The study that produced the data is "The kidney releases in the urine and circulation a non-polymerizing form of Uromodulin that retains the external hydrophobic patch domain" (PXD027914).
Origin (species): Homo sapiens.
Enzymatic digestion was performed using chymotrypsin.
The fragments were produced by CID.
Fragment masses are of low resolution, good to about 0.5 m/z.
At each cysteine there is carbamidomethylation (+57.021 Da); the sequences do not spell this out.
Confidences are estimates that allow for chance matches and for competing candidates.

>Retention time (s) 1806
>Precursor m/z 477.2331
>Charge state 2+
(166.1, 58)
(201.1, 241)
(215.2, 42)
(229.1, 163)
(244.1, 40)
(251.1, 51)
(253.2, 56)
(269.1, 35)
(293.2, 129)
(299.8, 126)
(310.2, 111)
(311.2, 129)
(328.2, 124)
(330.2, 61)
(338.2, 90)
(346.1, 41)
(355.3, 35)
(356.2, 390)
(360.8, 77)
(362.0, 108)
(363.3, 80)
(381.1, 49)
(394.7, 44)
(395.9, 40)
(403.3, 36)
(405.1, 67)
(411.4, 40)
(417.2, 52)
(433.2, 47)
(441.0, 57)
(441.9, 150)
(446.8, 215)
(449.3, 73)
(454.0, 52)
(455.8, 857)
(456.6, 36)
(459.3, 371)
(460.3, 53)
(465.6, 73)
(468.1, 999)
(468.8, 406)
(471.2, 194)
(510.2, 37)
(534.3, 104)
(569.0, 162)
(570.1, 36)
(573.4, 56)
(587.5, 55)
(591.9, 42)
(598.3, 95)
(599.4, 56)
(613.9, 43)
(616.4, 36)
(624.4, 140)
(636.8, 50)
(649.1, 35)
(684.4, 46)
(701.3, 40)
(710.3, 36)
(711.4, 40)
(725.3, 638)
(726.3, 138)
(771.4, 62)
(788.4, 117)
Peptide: DITNEKSF [75%]; alternatively DLTDKQSF [20%]
More than one sequence is compatible with the scan.
Explained peaks (first sequence): 166.1 = y1, 253.2 = y2, 381.1 = y3, 510.2 = y4, 624.4 = y5, 725.3 = y6, 229.1 = b2, 330.2 = b3, 573.4 = b5, 701.3 = b6, 788.4 = b7, 684.4 = b6-NH3, 771.4 = b7-NH3, 201.1 = a2, 363.3 = y6^2 or y3-H2O, 468.1 = precursor-H2O^2, 726.3 = y6+i